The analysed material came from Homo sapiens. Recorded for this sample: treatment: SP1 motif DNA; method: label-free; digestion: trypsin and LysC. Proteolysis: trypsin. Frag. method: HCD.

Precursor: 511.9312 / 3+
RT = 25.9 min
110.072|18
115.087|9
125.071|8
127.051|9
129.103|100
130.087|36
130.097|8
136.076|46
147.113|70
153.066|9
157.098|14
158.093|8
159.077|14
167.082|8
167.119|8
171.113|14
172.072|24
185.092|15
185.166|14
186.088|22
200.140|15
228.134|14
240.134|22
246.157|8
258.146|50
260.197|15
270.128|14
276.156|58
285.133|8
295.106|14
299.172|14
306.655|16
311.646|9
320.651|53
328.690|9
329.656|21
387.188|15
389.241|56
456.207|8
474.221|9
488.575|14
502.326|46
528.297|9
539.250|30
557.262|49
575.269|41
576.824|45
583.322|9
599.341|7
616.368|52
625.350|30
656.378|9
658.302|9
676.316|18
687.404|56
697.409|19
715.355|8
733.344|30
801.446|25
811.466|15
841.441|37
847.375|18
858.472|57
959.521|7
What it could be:
* KEESTTGNANLLEK, secure
Mods: none | Protein match: Nucleolar protein 8 (NOL8, Q76FK4) | Protein's organism: Homo sapiens | Order not fixed by the main ion series: K1-E2
Ions assigned:
110.072|18 none
115.087|9 none
125.071|8 none
127.051|9 none
129.103|100 y1-H2O
130.087|36 y1-NH3
130.097|8 none
136.076|46 none
147.113|70 y1
153.066|9 none
157.098|14 none
158.093|8 int. NA-CO
159.077|14 int. TG
167.082|8 none
167.119|8 none
171.113|14 none
172.072|24 int. GN
185.092|15 b3-H2O(2+)
185.166|14 none
186.088|22 int. NA
200.140|15 int. NL-CO
228.134|14 int. NL
240.134|22 b2-H2O
246.157|8 none
258.146|50 b2
260.197|15 none
270.128|14 none
276.156|58 y2
285.133|8 none
295.106|14 none
299.172|14 int. ANL
306.655|16 none
311.646|9 none
320.651|53 none
328.690|9 none
329.656|21 b6-H2O(2+)
387.188|15 b3
389.241|56 y3
456.207|8 b4-H2O
474.221|9 b4
488.575|14 none
502.326|46 y4
528.297|9 none
539.250|30 none
557.262|49 b5-H2O
575.269|41 b5
576.824|45 none
583.322|9 none
599.341|7 y5-NH3
616.368|52 y5
625.350|30 none
656.378|9 none
658.302|9 b6-H2O
676.316|18 b6
687.404|56 y6
697.409|19 none
715.355|8 none
733.344|30 b7
801.446|25 y7
811.466|15 none
841.441|37 y8-NH3
847.375|18 b8
858.472|57 y8
959.521|7 y9